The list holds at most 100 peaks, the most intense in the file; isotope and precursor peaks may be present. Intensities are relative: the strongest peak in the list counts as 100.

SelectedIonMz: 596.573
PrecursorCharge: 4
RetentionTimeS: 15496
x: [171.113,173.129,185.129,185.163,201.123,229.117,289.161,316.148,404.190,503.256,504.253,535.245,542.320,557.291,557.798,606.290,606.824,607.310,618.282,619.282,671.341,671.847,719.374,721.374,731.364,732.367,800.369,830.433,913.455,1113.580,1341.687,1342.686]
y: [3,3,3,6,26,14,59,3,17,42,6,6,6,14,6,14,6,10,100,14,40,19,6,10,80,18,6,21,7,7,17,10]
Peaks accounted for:
| m/z | ion |
|---|---|
| 289.161 | y2 |
| 404.190 | y3 |
| 503.256 | y4 |
| 618.282 | y5 |
| 731.364 | y6 |
| 830.433 | y7 |
| 201.123 | b2 |
| 316.148 | b3 |
| 542.320 | b5 |
| 1113.580 | b10 |
| 557.291 | b10 2+ |
| 606.824 | b11 2+ |
| 1341.687 | b12 |
| 671.341 | b12 2+ |
| 173.129 | a2 |
| 229.117 | internal-DI |
| 619.282 | y5 isotope |
| 671.847 | b12 2+ isotope |
| 732.367 | y6 isotope |
| 1342.686 | b12 isotope |
Peptide candidates: {"VTDILKEGQEVEVLVLDVDNR": 0.99}
Modified residues: none
Molecular formula: C103H175N27O37
Intensity explained: 86%
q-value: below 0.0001
Organism: Pseudomonas putida
Precursor neutral mass: 2382.263 Da
Stretches of unproven order: V1-T2, K6-E10, V13-L14, N20-R21

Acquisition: The sample under study is from Pseudomonas putida KT2440. Recorded for this sample: strain: PaW85 (KT2440 isogenic); material: whole cells; genotype: rluA deletion; medium: M9 glucose + casamino acids; time: mid-log phase. Proteolytic enzyme: trypsin. MS/MS acquired on LTQ Orbitrap XL.